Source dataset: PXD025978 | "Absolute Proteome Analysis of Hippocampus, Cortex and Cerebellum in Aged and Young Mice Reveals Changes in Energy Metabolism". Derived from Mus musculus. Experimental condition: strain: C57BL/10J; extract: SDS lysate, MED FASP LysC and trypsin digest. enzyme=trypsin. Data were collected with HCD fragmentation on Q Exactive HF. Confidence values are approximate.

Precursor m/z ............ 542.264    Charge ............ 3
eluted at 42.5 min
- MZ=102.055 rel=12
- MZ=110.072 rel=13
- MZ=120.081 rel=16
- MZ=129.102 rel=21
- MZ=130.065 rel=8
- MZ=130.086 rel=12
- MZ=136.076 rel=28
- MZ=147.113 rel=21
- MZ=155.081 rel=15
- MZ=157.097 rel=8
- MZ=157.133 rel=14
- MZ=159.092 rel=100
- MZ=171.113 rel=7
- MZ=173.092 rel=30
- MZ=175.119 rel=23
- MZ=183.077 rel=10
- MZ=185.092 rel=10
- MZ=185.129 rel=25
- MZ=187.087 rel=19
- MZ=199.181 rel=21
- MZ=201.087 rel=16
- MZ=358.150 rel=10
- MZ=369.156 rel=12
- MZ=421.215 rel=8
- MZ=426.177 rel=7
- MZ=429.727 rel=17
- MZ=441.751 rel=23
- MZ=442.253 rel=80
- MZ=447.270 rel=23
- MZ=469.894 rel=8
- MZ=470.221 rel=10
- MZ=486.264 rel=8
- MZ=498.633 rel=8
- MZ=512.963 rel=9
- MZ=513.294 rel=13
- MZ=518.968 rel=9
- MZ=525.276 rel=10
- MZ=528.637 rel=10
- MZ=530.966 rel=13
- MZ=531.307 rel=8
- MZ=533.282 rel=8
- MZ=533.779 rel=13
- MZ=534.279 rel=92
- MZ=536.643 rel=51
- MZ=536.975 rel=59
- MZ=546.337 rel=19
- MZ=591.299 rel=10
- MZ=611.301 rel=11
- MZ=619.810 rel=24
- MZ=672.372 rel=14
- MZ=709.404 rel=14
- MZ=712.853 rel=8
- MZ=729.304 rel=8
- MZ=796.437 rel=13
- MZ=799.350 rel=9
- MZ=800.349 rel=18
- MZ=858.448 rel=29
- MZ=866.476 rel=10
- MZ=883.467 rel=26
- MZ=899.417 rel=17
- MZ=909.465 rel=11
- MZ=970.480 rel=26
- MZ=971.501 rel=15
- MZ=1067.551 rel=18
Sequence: EAWGNPSSSYVSGRK
Confidence in the match: 0.99
Molecular formula: C70H105N21O24 | Theoretical neutral mass: 1623.7641 Da | Share of listed intensity explained: 46% | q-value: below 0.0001 | Organism: Mus musculus | Neutral mass: 1623.770 Da | Residues whose order the peaks leave open: E1-A2, P6-S7, S12-R14
Peak assignments:
| m/z | ion |
|---|---|
| 147.113 | y1 |
| 447.270 | y4 |
| 546.337 | y5 |
| 709.404 | y6 |
| 796.437 | y7 |
| 883.467 | y8 |
| 1067.551 | y10 |
| 534.279 | y10++ |
| 591.299 | y11++ |
| 619.810 | y12++ |
| 712.853 | y13++ |
| 201.087 | b2 |
| 129.102 | y1-H2O |
| 130.086 | y1-NH3 |
| 525.276 | y10-H2O++ |
| 611.301 | y12-NH3++ |
| 183.077 | b2-H2O |
| 369.156 | b3-H2O |
| 426.177 | b4-H2O |
| 102.055 | a1 |
| 173.092 | a2 |
| 157.097 | int(PS-CO) |
| 185.092 | int(PS) |
| 358.150 | int(WGN) |
| 136.076 | imm Y |
| 159.092 | imm W |